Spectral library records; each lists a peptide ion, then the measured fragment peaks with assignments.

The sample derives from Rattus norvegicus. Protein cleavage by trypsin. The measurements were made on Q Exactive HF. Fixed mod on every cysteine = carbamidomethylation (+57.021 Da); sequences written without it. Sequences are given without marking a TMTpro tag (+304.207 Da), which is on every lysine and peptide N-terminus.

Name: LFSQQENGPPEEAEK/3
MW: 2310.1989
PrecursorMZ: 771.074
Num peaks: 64
110.07 9
120.08 7 immonium F
155.08 9 GP internal
195.11 6 PP internal
199.11 4 PE-CO internal
216.10 4 SQ internal
224.10 6
227.10 9 PE internal
230.17 8
233.18 4
240.10 3 QE-H2O internal
241.08 3
258.11 5 QE internal
305.21 11 tag ion
323.22 5
324.16 8 PPE internal
335.13 8
353.14 3
356.15 7 PEE internal
388.29 4
390.30 9 a1
418.30 41 b1
427.18 3 PEEA internal
451.32 44 y1
453.20 9 PPEE internal
524.24 4 PPEEA internal
537.37 4 a2
562.35 7 y2-H2O
565.37 53 b2
580.36 39 y2
624.40 4 a3
634.39 15 b3-H2O
651.40 88 y3
653.28 3 PPEEAE internal
669.43 6
734.40 23
752.46 9 a4
762.44 18
762.45 5 b4-H2O
780.45 69 b4
797.48 9
880.52 7 a5
891.47 11
908.52 26 b5
909.49 15 y5
943.45 7
948.47 8
970.52 6
988.53 13 y6-H2O
1006.54 81 y6
1009.57 5 a6
1020.53 3 b6-NH3
1037.56 30 b6
1054.59 3
1085.58 7 y7-H2O
1103.59 100 y7
1123.61 5 a7
1134.58 4 b7-NH3
1151.60 25 b7
1160.61 14 y8
1164.64 3
1190.60 16 b8-H2O
1208.62 63 b8
1577.90 4
Conf.: 99%